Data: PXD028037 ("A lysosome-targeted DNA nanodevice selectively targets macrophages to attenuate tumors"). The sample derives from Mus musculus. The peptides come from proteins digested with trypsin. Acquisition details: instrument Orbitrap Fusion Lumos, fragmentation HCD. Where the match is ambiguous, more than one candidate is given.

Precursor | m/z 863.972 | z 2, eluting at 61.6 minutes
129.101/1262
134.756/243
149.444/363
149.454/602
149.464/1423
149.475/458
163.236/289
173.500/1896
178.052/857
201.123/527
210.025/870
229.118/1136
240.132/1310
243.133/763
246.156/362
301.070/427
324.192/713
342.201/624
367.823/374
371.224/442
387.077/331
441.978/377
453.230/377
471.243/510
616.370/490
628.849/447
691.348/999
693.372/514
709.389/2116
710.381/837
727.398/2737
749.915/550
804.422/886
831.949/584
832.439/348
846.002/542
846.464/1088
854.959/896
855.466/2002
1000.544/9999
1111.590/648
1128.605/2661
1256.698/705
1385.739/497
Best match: EVLEKQPVLSQTEAR (0.99)
Modified residues: none | Monoisotopic mass: 1725.9261 Da | Cleavages seen: 7 of 14 | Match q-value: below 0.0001 | Protein match: Proteasome subunit beta type-4 (Psmb4, P99026) | Location: 197-211 | Measured neutral mass: 1725.929 Da | Stretches of unproven order: E1-V2, P7-V8, L9-E13, A14-R15
Assigned peaks: 246.16 = y2, 804.42 = y7, 1000.54 = y9, 1128.61 = y10, 1256.70 = y11, 628.85 = y11++, 1385.74 = y12, 693.37 = y12++, 749.92 = y13++, 229.12 = b2, 342.20 = b3, 471.24 = b4, 727.40 = b6, 324.19 = b3-H2O, 453.23 = b4-H2O, 709.39 = b6-H2O, 201.12 = a2, 854.96 = p-H2O++, 855.47 = p-NH3++, 243.13 = int(LE)